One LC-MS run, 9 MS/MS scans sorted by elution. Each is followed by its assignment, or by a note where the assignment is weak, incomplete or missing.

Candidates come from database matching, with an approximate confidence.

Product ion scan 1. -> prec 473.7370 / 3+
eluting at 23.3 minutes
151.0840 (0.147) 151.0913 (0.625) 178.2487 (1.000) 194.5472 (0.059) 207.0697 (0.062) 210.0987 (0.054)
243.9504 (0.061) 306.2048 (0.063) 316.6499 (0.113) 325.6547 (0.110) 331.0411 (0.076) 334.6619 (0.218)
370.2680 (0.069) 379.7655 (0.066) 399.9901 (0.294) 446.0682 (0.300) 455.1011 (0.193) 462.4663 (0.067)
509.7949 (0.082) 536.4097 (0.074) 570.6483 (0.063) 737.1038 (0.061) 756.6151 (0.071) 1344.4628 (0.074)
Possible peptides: unidentified
Precursor neutral mass: 1418.189 Da

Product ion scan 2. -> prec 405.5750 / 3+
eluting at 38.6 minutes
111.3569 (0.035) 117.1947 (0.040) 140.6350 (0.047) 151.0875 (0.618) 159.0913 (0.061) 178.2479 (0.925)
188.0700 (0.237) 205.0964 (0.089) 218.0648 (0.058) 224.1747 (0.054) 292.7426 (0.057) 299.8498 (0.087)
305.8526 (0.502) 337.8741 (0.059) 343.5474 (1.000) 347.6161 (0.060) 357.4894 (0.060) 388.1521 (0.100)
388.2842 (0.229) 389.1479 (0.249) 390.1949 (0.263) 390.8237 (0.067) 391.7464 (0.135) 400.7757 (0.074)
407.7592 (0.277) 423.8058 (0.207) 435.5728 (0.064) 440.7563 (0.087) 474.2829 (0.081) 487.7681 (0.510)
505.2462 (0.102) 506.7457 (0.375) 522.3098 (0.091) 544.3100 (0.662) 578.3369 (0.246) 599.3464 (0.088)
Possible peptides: none found
Precursor neutral mass: 1213.703 Da

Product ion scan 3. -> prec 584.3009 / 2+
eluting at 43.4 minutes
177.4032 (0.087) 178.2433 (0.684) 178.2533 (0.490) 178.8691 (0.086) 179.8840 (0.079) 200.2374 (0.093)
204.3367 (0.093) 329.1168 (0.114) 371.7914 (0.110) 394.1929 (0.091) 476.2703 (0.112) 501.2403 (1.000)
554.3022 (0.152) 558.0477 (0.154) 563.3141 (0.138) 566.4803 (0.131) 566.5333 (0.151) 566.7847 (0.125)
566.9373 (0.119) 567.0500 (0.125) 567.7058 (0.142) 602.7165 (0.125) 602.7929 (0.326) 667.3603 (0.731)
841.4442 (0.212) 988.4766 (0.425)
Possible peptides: unknown
Precursor neutral mass: 1166.587 Da

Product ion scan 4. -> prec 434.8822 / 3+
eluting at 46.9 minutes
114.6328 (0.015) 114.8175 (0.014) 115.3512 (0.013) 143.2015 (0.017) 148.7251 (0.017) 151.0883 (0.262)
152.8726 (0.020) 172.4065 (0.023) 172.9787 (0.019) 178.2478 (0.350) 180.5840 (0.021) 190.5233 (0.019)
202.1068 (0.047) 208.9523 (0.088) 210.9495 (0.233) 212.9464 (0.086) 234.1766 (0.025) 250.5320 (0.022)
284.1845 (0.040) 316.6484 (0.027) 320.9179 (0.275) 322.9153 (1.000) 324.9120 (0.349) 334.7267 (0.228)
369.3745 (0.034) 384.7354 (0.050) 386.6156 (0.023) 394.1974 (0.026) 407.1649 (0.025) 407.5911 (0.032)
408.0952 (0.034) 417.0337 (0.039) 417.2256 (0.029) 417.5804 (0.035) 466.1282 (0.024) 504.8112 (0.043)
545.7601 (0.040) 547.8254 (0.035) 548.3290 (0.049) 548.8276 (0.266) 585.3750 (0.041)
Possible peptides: no confident match
Precursor neutral mass: 1301.625 Da

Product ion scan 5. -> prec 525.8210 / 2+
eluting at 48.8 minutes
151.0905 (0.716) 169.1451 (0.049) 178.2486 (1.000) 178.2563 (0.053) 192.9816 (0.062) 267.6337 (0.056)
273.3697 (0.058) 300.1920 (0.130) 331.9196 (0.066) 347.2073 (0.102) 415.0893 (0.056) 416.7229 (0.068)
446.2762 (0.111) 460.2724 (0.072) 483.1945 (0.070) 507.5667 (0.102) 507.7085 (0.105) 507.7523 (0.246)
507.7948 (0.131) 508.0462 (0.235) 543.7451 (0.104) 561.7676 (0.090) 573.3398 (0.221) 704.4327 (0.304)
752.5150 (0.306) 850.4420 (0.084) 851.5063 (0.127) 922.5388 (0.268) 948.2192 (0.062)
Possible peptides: unassigned
Precursor neutral mass: 1049.627 Da

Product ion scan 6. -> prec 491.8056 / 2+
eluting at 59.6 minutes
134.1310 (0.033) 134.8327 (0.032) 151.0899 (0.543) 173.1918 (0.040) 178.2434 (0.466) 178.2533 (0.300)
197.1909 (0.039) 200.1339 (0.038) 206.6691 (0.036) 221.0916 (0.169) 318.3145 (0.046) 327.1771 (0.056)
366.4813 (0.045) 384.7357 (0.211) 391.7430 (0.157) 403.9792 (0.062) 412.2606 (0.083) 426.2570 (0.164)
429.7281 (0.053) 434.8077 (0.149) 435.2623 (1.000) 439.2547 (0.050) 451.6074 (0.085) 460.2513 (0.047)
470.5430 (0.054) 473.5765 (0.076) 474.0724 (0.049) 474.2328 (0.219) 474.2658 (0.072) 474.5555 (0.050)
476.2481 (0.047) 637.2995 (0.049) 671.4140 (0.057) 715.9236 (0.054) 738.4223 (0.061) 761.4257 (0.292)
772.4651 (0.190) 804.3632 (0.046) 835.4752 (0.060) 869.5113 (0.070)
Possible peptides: unknown
Precursor neutral mass: 981.597 Da

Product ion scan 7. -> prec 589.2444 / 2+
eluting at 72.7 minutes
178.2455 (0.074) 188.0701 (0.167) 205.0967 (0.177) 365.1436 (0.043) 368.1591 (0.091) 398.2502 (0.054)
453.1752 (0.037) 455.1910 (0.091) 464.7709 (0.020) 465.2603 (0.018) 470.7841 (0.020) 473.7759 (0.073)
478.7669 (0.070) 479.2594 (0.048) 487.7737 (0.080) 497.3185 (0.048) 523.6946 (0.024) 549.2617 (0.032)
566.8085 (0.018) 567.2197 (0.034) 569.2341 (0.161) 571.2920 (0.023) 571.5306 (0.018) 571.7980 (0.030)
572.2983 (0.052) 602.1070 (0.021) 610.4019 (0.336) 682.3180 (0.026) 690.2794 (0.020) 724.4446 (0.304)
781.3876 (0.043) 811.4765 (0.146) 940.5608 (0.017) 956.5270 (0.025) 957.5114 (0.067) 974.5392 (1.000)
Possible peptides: unassigned
Precursor neutral mass: 1176.474 Da
Some peaks fit a peptide that may have been co-isolated: GALRVLNSYW (2+, m/z 589.82): y1 205.0967, y2 368.1591, b4 398.2502, y3 455.1910, b5 497.3185, y4 569.2341, b6 610.4019, y5 682.3180, b7 724.4446, y6 781.3876, b8 811.4765, b9 974.5392

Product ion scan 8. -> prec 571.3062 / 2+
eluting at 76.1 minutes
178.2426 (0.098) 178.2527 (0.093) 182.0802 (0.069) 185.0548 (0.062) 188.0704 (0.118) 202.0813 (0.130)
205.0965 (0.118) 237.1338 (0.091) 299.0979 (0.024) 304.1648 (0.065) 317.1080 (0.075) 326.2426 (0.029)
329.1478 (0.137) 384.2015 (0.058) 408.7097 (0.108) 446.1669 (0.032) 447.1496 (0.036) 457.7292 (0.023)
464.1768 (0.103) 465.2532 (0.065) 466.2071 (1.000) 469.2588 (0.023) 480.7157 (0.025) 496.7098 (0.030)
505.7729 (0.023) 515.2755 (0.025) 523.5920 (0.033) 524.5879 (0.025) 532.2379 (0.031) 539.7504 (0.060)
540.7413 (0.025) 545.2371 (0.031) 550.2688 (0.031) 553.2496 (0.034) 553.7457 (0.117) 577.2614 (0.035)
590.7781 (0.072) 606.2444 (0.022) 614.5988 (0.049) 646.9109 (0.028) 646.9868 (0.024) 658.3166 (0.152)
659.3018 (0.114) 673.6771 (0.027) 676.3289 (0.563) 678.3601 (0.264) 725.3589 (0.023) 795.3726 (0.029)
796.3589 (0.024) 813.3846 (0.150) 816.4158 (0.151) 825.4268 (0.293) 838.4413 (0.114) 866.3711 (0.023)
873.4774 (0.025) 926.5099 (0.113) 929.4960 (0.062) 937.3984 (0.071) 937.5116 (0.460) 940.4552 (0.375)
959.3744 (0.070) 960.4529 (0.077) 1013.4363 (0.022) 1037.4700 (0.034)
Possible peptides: {"SQFKYALVW": "uncertain, 55%", "something else": "uncertain, 45%"}
Precursor neutral mass: 1140.598 Da
Fragment matches:
937.5116	b8
205.0965	y1
838.4413	b7
926.5099	y7
304.1648	y2
725.3589	b6
469.2588	b8 2+
Apparently also in the isolation window: NSDFLVHFY (2+, m/z 571.27): y1 182.0802, b2 202.0813, b3 317.1080, y2 329.1478, b4 464.1768, y3 466.2071, b5 577.2614, b6 676.3289, y5 678.3601, b7 813.3846, y6 825.4268, y7 940.4552, b8 960.4529

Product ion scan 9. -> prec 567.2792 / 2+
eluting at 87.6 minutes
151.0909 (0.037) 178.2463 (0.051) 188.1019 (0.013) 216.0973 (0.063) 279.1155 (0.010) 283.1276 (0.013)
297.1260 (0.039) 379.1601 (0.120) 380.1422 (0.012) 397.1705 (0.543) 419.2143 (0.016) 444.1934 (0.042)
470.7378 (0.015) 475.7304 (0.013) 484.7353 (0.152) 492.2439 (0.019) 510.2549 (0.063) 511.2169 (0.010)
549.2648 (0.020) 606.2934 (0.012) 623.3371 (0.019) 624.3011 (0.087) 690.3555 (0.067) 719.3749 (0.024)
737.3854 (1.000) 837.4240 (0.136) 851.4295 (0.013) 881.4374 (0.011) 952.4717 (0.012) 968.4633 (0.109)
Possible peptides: {"FSEFLINTY": "probable, 95%"}
Molecular formula: C55H76N10O16 | Bond coverage: 5 of 8 | Taxon: Homo sapiens | Precursor neutral mass: 1132.544 Da
Fragment matches:
737.3854	b6
397.1705	y3
379.1601	y3-H2O
968.4633	y8-H2O
624.3011	b5
216.0973	int NT
510.2549	y4
719.3749	b6-H2O
623.3371	y5
492.2439	y4-H2O
188.1019	int NT-CO
283.1276	y2
851.4295	b7
380.1422	y3-NH3
952.4717	b8
606.2934	b5-H2O
881.4374	y7-H2O
511.2169	b4

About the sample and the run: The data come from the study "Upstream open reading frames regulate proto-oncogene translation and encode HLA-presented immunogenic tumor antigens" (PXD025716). Sampled organism(s): Homo sapiens. Recorded for this sample: material: CD34-enriched hematopoietic progenitor cells from mobilized blood; clinical group: benign (no hematological malignancy); extract: HLA class I peptides (W6/32 immunoaffinity); method: nano-LC-MS/MS, Orbitrap Fusion Lumos, CID, positive. Take into account that no protease digestion was applied to these peptides. For these spectra the fragmentation method was CID.